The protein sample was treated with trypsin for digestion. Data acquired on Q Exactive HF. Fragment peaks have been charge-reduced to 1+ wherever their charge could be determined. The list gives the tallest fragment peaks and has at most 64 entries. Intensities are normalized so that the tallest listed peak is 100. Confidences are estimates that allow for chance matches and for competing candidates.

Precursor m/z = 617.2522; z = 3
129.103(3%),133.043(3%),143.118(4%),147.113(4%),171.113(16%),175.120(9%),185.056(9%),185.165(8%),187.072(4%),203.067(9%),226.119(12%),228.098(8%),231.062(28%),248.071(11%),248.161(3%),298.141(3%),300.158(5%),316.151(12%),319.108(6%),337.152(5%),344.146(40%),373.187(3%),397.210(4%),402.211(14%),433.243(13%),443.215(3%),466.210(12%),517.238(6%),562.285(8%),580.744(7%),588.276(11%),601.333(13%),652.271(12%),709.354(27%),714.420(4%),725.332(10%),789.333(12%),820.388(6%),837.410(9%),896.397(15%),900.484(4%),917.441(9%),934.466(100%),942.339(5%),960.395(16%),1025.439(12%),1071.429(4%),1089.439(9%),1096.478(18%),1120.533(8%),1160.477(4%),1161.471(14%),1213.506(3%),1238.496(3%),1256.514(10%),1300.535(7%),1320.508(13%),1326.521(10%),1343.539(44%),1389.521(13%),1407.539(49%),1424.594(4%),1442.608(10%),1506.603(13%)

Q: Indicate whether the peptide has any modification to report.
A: Affirmative: carbamidomethylation on C6 and oxidation on M16.

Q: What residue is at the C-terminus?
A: That is arginine (R).

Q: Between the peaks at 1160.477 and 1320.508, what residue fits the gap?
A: The gap is 160.031, which matches cysteine (C) with carbamidomethylation, residue mass 160.031.

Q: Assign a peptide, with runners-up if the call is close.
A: DDLVSC[+57.0215]AEGNHADSGM[+15.9949]R, 99%

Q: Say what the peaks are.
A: 133.043 (imm. C(cam)) | 175.120 (y1) | 203.067 (a2) | 231.062 (b2) | 316.151 (a3) | 319.108 (int(SC[+57.0215]A)) | 344.146 (b3) | 402.211 (y4-CH4SO) | 443.215 (b4) | 466.210 (y4) | 517.238 (y5-CH4SO) | 580.744 (y11^2) | 588.276 (y6-CH4SO) | 652.271 (y6) | 725.332 (y7-CH4SO) | 789.333 (y7) | 896.397 (y9-CH4SO) | 960.395 (y9) | 1025.439 (y10-CH4SO) | 1071.429 (y10-H2O) | 1089.439 (y10) | 1096.478 (y11-CH4SO) | 1160.477 (y11) | 1256.514 (y12-CH4SO) | 1320.508 (y12) | 1343.539 (y13-CH4SO) | 1389.521 (y13-H2O) | 1407.539 (y13) | 1442.608 (y14-CH4SO) | 1506.603 (y14)

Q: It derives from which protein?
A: DUF2795 domain-containing protein (SRIMR7_08380, A0ABY3YW40), residues 23 to 39.

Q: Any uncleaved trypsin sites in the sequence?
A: No, none.

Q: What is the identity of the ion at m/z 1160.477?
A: m/z 1160.477 is due to y11, that is, the last 11 residues (AEGNHADSGMR), charge 1+.